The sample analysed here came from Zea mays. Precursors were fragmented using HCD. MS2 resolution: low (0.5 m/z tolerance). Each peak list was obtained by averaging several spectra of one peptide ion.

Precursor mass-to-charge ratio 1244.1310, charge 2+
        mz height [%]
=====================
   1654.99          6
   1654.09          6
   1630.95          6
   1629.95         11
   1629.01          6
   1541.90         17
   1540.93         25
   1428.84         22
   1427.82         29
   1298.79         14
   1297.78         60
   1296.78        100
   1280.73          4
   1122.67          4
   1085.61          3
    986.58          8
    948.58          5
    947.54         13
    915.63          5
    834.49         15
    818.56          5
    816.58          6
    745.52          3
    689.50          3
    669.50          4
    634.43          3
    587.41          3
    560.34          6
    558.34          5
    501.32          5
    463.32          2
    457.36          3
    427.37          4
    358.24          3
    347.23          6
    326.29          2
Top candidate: LSDIEEFILMPNVANLQNVGDR (90%)
Mods: none
Elemental formula: C108H175N29O36S
Monoisotopic mass: 2486.2475 Da
Intensity explained: 82%
Backbone bonds with an ion: 10 of 21
Order not shown by the fragments: L1-E5, E6-F7, P11-N12, N15-Q17, N18-V19, G20-R22
Fragment matches:
| m/z | ion |
|---|---|
| 347.23 | y3 |
| 558.34 | b5 |
| 560.34 | y5 |
| 669.50 | b6-H2O |
| 816.58 | b7-H2O |
| 818.56 | y15-H2O++ |
| 834.49 | b7 |
| 915.63 | y8 |
| 947.54 | b8 |
| 948.58 | b8 M+1 |
| 986.58 | y9 |
| 1085.61 | y10 |
| 1296.78 | y12 |
| 1297.78 | y12 M+1 |
| 1427.82 | y13 |
| 1428.84 | y13 M+1 |
| 1540.93 | y14 |
| 1541.90 | y14 M+1 |
| 1654.09 | y15 |
| 1654.99 | y15 M+1 |